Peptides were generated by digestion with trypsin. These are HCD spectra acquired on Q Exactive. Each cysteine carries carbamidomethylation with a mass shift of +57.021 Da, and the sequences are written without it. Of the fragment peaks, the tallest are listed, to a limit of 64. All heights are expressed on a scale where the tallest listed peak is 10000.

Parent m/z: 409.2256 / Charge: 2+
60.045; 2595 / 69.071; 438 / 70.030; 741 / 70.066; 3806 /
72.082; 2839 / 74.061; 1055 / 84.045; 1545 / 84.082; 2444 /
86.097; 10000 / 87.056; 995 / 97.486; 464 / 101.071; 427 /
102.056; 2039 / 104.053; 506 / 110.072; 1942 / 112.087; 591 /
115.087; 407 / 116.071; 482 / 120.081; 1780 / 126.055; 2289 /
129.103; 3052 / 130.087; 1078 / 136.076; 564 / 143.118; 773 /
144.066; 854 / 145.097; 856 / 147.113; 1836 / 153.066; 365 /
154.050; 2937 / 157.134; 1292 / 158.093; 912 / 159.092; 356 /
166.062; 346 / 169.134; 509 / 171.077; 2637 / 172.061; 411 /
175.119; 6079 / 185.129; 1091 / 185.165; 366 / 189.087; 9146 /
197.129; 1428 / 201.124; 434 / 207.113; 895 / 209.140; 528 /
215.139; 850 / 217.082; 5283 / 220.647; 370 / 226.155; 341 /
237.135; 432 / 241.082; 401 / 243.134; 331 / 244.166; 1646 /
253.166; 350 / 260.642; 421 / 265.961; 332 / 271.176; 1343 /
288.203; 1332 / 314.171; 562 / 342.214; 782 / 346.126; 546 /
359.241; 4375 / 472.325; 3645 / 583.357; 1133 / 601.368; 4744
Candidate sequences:
1. SEEIALR (confident)
Chemical formula: C34H60N10O13 | Cleavages seen: 5 of 6 | Measured neutral mass: 816.437 Da | Stretches of unproven order: S1-E2
Interpreted peaks: a1 = 60.045 | imm. E-H2O = 84.045 | imm. L/I = 86.097 | imm. E = 102.056 | imm. R-NH3 = 112.087 | internal-IA-CO = 157.134 | y1-NH3 = 158.093 | y1 = 175.119 | internal-IA = 185.129 | a2 = 189.087 | internal-EI-CO = 215.139 | b2 = 217.082 | internal-EI = 243.134 | y2-NH3 = 271.176 | y2 = 288.203 | internal-EIA = 314.171 | y3-NH3 = 342.214 | b3 = 346.126 | y3 = 359.241 | y4 = 472.325 | y5-H2O = 583.357 | y5 = 601.368